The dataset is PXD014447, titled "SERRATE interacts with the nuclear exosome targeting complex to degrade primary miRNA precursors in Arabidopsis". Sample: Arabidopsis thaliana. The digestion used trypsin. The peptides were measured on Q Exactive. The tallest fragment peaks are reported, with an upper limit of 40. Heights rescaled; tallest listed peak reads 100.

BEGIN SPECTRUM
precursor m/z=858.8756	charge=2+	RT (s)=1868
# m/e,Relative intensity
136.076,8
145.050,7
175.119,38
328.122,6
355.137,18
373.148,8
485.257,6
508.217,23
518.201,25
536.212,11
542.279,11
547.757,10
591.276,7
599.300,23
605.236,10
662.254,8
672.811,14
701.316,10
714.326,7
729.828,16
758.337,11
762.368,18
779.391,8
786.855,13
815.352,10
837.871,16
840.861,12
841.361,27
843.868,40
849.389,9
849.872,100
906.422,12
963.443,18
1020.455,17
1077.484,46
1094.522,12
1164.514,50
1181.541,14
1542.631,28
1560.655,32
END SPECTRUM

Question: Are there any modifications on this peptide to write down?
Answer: No modifications to list.

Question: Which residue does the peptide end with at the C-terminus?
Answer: R, that is, arginine.

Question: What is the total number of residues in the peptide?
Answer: Length: 21 residues.

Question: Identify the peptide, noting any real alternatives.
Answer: SGGGGGYSGGGGSYGGGGGRR (secure, 99%)

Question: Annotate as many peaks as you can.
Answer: 175.119: y1+; 779.391: y8+; 1094.522: y13+; 547.757: y13++; 1181.541: y14+; 591.276: y14++; 672.811: y15++; 701.316: y16++; 729.828: y17++; 758.337: y18++; 786.855: y19++; 815.352: y20++; 373.148: b6+; 536.212: b7+; 1542.631: b20+; 485.257: y5-NH3+; 542.279: y6-NH3+; 599.300: y7-NH3+; 762.368: y8-NH3+; 849.389: y9-NH3+; 906.422: y10-NH3+; 963.443: y11-NH3+; 1020.455: y12-NH3+; 1077.484: y13-NH3+; 1164.514: y14-NH3+; 355.137: b6-H2O+; 518.201: b7-H2O+; 605.236: b8-H2O+; 662.254: b9-H2O+; 508.217: a7+; 849.872: precursor-H2O++; 136.076: immonium Y

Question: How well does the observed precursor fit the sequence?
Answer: A theoretical m/z of 858.8753 puts the error at +0.4 ppm.

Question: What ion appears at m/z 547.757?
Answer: Peak at m/z 547.757, assigned y13++: the last 13 residues (GGGGSYGGGGGRR), charge 2+.